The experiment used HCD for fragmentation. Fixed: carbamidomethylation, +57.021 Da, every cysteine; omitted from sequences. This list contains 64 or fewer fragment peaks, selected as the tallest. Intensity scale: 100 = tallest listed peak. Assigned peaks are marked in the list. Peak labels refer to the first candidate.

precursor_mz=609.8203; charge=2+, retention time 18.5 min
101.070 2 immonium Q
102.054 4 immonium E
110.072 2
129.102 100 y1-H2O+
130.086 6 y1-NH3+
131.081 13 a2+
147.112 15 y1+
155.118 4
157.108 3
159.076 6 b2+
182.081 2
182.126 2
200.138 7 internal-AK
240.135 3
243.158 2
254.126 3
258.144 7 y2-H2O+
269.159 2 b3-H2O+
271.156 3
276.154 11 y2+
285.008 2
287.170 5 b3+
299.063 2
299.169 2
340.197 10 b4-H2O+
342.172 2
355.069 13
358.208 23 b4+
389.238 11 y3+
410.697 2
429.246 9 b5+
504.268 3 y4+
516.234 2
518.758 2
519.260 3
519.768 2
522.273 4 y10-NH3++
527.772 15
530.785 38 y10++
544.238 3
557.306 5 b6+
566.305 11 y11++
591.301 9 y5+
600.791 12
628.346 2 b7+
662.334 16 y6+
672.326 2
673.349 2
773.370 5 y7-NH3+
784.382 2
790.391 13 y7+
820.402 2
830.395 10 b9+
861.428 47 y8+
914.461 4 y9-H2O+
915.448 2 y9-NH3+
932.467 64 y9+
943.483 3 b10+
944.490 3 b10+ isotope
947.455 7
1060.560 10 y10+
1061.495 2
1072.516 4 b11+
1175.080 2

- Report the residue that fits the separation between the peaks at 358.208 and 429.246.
  Spacing 71.038 -> alanine (A), residue mass 71.037.

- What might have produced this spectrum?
  SAKAAQASDLEK
Reliability: very strong, 99%

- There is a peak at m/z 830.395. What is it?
  The peak at m/z 830.395 is the ion b9+, which here means the first 9 residues (SAKAAQASD), charge 1+.

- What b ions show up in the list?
  b2, b3, b4, b5, b6, b7, b9, b10 and b11.